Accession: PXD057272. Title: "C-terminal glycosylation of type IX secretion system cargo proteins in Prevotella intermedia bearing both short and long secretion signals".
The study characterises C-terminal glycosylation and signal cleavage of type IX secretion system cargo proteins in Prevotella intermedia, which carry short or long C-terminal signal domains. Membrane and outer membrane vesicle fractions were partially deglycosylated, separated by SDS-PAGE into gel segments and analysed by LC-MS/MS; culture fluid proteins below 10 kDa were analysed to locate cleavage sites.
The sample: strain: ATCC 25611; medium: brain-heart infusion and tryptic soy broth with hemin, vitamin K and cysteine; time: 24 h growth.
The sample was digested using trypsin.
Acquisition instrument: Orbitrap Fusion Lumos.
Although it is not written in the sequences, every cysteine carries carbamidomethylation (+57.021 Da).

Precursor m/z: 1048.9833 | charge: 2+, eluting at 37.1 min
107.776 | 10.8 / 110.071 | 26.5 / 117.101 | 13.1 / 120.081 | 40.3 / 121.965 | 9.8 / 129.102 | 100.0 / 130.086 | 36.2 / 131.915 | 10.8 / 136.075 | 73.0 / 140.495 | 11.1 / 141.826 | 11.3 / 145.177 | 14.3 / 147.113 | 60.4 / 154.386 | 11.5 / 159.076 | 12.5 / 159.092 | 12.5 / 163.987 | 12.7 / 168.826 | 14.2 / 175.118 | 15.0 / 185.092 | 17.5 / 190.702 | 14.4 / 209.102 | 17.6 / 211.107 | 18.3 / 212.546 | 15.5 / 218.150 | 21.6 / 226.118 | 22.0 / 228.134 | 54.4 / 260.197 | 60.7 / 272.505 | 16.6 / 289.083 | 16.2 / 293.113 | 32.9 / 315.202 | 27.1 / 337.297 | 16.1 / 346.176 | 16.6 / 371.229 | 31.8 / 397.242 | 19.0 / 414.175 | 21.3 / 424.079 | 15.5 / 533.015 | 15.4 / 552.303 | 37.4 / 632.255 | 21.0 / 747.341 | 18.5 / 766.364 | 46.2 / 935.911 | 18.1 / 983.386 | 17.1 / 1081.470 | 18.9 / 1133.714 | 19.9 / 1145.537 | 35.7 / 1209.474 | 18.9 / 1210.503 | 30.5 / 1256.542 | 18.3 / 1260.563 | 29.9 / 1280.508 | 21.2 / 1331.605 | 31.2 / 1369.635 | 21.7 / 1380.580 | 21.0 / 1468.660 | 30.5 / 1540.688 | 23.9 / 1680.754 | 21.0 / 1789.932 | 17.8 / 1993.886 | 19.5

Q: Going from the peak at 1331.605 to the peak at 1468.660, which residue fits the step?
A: Observed difference: 137.055. Matching residue: histidine (H). Residue mass: 137.059.

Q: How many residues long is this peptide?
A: Peptide length = 18 residues.

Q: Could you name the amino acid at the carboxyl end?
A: Lysine, K.

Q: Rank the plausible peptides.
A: VQGSWAHADEESTFYELK
How sure: confident, 99%

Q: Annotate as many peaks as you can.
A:
y1-H2O: 129.102
imm. Y: 136.075
y2: 260.197
y1: 147.113
b2: 228.134
b7: 766.364
imm. F: 120.081
y4: 552.303
y1-NH3: 130.086
y9: 1145.537
internal-YE: 293.113
y3-H2O: 371.229
y11: 1331.605
y12: 1468.660
b11: 1210.503
y10: 1260.563
imm. H: 110.071
b12-NH3: 1280.508
b13-H2O: 1380.580
b10: 1081.470
b2-NH3: 211.107
internal-AH: 209.102
imm. W: 159.092

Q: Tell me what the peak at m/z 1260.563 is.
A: The m/z 1260.563 peak is y10, meaning the last 10 residues (DEESTFYELK), charge 1+.

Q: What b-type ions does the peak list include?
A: b2, b7, b10 and b11.

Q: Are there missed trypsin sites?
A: Missed sites: 0.

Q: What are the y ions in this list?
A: y1, y2, y4, y9, y10, y11 and y12.